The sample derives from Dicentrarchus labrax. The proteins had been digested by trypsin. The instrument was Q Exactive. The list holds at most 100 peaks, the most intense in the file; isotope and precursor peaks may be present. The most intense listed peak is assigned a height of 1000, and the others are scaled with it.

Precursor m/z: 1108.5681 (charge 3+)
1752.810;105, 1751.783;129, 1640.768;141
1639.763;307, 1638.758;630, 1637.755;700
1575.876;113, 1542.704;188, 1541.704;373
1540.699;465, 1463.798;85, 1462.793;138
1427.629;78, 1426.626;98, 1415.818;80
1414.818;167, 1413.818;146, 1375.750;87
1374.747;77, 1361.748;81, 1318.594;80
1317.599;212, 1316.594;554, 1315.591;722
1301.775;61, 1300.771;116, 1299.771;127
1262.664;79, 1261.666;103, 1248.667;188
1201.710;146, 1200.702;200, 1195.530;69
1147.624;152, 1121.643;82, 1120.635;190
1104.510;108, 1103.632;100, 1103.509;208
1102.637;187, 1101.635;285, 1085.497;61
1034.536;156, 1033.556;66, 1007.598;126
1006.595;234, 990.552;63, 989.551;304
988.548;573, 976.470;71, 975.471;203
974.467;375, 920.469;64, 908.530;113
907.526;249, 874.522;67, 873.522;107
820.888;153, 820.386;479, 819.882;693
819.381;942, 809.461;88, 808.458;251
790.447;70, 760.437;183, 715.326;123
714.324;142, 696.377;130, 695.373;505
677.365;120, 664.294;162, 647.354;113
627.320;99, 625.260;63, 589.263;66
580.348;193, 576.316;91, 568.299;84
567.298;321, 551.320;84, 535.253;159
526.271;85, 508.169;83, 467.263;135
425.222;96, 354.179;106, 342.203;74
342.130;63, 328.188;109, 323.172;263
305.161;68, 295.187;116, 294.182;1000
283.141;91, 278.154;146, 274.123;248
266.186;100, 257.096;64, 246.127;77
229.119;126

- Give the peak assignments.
  278.154 is y2 | 425.222 is y3 | 526.271 is y4 | 627.320 is y5 | 974.467 is y8 | 1103.509 is y9 | 1315.591 is y11 | 1540.699 is y13 | 1637.755 is y14 | 819.381 is y14(2+) | 1751.783 is y15 | 274.123 is b2 | 567.298 is b5 | 920.469 is b9 | 1033.556 is b10 | 1261.666 is b12 | 1374.747 is b13 | 305.161 is y5-H2O(2+) | 1085.497 is y9-H2O | 1426.626 is y12-NH3 | 246.127 is a2 | 283.141 is internal PGQ | 294.182 is internal PPV | 323.172 is internal PPQ | 328.188 is internal DLV | 342.130 is internal PDE | 342.203 is internal LLD | 354.179 is internal PGQA | 467.263 is internal PGQAL | 535.253 is internal PPQPD | 576.316 is internal PPVPGQ | 580.348 is internal PGQALL | 664.294 is internal PPQPDE | 295.187 is internal PPV M+1 | 568.299 is b5 M+1 | 819.882 is y14(2+) M+1 | 820.386 is y14(2+) M+2 | 820.888 is y14(2+) M+3 | 975.471 is y8 M+1 | 976.470 is y8 M+2 | 1104.510 is y9 M+1 | 1262.664 is b12 M+1 | 1316.594 is y11 M+1 | 1317.599 is y11 M+2 | 1318.594 is y11 M+3 | 1375.750 is b13 M+1 | 1427.629 is y12-NH3 M+1 | 1541.704 is y13 M+1 | 1542.704 is y13 M+2 | 1638.758 is y14 M+1 | 1639.763 is y14 M+2 | 1640.768 is y14 M+3

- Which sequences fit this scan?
  LC(cam)PPVPGQALLDLVVNPPQPDEPSYTTFMK
P(correct): 90%

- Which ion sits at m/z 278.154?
  The identity of the m/z 278.154 peak is y2: the last 2 residues (MK), charge 1+.